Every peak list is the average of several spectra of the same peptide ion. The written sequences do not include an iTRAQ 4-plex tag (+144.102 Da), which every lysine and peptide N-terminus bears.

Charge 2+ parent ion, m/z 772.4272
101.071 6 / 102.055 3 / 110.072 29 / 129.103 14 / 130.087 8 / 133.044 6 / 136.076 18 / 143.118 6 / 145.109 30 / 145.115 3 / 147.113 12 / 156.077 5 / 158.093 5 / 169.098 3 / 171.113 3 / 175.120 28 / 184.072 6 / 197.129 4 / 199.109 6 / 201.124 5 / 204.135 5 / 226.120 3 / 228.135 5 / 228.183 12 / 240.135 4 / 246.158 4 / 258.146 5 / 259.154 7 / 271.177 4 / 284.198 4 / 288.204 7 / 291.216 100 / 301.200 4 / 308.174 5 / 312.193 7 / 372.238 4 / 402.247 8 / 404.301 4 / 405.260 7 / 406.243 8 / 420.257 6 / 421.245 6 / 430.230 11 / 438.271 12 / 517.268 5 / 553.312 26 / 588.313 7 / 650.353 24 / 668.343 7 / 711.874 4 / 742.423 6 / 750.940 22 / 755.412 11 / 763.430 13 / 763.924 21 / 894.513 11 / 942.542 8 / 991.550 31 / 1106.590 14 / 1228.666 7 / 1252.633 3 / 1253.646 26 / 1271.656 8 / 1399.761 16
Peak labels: 110.072 -> Imm-H, 145.109 -> cleaved tag, 291.216 -> y1, 406.243 -> y2, 420.257 -> b2-H2O, 421.245 -> b2-NH3, 438.271 -> b2, 553.312 -> y3, 650.353 -> b4, 668.343 -> y4, 763.430 -> b5, 763.924 -> precursor-NH3^2, 894.513 -> y6, 991.550 -> b7, 1106.590 -> y8, 1253.646 -> b9
Hits:
1) HRPDLIDFDK (99%)
Modifications: only the fixed ones
Chemical formula: C64[13C]6H110N18[15N]2O19
Intensity explained: 51%
Cleavages seen: 7 of 9

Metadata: Species: Plasmodium falciparum. Which fragmentation method? HCD.